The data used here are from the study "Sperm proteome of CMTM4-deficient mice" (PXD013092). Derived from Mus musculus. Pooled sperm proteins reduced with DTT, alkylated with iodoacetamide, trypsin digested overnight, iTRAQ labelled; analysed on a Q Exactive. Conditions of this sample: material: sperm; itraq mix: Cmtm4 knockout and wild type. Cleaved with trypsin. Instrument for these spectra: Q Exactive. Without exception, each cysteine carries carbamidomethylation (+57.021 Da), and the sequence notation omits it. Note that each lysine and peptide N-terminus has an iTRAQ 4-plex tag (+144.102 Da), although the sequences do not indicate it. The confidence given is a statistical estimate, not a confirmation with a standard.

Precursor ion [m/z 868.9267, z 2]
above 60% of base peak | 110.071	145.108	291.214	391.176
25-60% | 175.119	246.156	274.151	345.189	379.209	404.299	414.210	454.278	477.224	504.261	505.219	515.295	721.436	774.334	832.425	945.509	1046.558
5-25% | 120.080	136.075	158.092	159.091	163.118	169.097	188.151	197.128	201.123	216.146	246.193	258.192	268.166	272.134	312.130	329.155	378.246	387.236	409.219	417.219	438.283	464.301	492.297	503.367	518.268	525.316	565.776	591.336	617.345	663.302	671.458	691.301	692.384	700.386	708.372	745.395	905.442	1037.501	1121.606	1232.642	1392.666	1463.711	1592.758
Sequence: EACWTISNITAGNR, very strong
Mods: only the fixed ones; Monoisotopic mass: 1735.8434 Da; Error: -2.6 ppm; Matched intensity: 41%; Backbone bonds with an ion: 10 of 13; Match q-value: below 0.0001; Observed mass: 1735.839 Da; Order not fixed by the main ion series: N8-I9, A11-N13
Assigned peaks:
145.108: intact tag
158.092: y1-NH3
159.091: imm. W
175.119: y1
246.156: a1
272.134: y2-NH3
274.151: b1
329.155: y3-NH3
345.189: b2
417.219: y4
477.224: a3
505.219: b3
518.268: y5
663.302: a4
691.301: b4
745.395: y7
774.334: b5-H2O
832.425: y8
905.442: b6
945.509: y9
1046.558: y10
1232.642: y11
1392.666: y12
1463.711: y13